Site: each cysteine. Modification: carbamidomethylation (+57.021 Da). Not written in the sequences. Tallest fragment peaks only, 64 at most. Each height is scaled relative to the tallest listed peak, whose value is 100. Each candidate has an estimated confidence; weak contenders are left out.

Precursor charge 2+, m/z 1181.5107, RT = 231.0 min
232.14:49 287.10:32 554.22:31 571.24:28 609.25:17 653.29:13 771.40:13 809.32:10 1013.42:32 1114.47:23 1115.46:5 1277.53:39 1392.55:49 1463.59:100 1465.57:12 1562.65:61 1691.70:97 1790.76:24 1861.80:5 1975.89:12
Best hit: DNGVNAVEVADYTGFAEMMDGR as its M+1 isotope (confidence 90%)
Bonds covered: 14 of 21; Observed mass: 2361.007 Da (M+1 peak); Residues whose order the peaks leave open: D1-G3, G14-F15, A16-E17, M18-D20, G21-R22
Matched peaks:
mz,ion
232.14,y2
609.25,y5
809.32,y7
1013.42,y9
1114.47,y10
1277.53,y11
1392.55,y12
1463.59,y13
1562.65,y14
1691.70,y15
1790.76,y16
1861.80,y17
1975.89,y18
287.10,b3
571.24,b6
554.22,b6-NH3
653.29,b7-NH3

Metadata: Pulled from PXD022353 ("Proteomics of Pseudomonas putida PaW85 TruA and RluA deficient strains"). Source organism: Pseudomonas putida KT2440. Experimental condition: strain: PaW85 (KT2440 isogenic); material: whole cells; genotype: rluA deletion; medium: M9 glucose + casamino acids; time: mid-log phase. Enzyme used for proteolysis: trypsin. Acquisition instrument: LTQ Orbitrap XL.